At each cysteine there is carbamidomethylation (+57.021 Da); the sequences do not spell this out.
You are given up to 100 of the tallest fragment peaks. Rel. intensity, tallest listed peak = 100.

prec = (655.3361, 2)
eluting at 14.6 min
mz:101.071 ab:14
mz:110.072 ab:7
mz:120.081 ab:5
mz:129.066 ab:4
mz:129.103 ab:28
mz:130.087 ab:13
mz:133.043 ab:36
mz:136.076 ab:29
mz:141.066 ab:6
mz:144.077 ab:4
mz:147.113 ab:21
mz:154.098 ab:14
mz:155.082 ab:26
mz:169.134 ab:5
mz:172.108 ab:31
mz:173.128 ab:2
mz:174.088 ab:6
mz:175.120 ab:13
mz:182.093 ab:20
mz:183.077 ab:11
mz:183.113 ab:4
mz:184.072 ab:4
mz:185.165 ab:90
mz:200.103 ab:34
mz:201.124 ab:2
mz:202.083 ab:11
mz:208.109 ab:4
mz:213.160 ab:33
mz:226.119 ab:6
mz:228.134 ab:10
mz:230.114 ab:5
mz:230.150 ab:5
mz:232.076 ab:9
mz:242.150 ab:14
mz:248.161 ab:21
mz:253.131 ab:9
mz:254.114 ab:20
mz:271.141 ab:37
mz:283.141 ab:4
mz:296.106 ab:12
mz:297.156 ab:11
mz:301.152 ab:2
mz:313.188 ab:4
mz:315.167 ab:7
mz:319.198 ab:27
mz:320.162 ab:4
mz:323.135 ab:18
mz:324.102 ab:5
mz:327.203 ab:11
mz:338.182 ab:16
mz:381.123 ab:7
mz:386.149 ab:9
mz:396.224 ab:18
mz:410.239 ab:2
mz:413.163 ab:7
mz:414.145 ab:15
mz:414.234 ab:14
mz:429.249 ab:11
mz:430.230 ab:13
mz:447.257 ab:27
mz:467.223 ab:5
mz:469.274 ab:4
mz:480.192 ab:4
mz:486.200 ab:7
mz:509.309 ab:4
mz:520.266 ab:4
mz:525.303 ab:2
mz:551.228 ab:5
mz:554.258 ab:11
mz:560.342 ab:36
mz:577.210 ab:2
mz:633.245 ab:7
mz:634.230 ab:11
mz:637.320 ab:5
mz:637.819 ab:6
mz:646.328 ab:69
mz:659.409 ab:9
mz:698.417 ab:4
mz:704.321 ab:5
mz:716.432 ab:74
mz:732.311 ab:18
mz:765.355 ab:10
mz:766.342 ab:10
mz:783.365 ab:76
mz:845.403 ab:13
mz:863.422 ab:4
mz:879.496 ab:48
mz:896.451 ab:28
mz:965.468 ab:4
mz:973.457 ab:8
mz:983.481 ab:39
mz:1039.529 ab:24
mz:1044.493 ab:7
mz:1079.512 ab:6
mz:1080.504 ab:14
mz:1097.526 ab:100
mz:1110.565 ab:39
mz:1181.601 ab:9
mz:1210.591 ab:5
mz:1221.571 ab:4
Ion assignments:
- 147.11: y1 +K
- 248.16: y2 +T
- 319.20: y3 +A
- 447.26: y4 +Q
- 560.34: y5 +I
- 659.41: y6 +V
- 716.43: y7 +G
- 879.50: y8 +Y
- 1039.53: y9 +C
- 520.27: y9²⁺
- 1110.57: y10 +A
- 1181.60: y11 +A
- 200.10: b2 +QA
- 271.14: b3 +A
- 129.10: y1-H2O
- 130.09: y1-NH3
- 230.15: y2-H2O
- 429.25: y4-H2O
- 430.23: y4-NH3
- 698.42: y7-H2O
- 182.09: b2-H2O
- 183.08: b2-NH3
- 253.13: b3-H2O
- 254.11: b3-NH3
- 413.16: b4-H2O
- 414.15: b4-NH3
- 577.21: b5-NH3
- 633.25: b6-H2O
- 634.23: b6-NH3
- 732.31: b7-H2O
- 845.40: b8-H2O
- 973.46: b9-H2O
- 1044.49: b10-H2O
- 101.07: a1
- 172.11: a2
- 646.33: precursor-H2O²⁺
- 185.17: internal-VI-CO
- 213.16: internal-VI
- 232.08: internal-AC
- 242.15: internal-IQ
- 283.14: internal-QAT-H2O
- 296.11: internal-CY-CO
- 301.15: internal-QAT
- 313.19: internal-IQA
- 320.16: internal-YGV
- 324.10: internal-CY
- 381.12: internal-CYG
- 414.23: internal-IQAT
- 480.19: internal-CYGV
- 133.04: C(cam) immonium
- 136.08: Y immonium
Likeliest peptide: QAACYGVIQATK
Match probability: 99%
Other contenders: -
Calculated monoisotopic mass: 1308.6496 Da
Mass error: +6.1 ppm
Intensity explained: 63%
Cleavages seen: 11 of 11
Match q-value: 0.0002
Organism: Plasmodium falciparum
Residues the ladder does not order: none

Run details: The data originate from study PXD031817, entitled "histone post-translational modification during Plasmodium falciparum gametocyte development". The analysed material came from Plasmodium falciparum 3D7. Saponin-released gametocytes lysed in Triton buffer; histones acid-extracted (0.25 M HCl), TCA-precipitated, separated by SDS-PAGE, three gel slices digested with trypsin, chymotrypsin or elastase; NanoAcquity nanoLC coupled to Q Exactive Plus Orbitrap MS/MS. Conditions of this sample: strain: 3D7; material: gametocytes; extract: acid-extracted histones, in-gel digest. The proteins had been digested by trypsin. Acquired on Q Exactive Plus.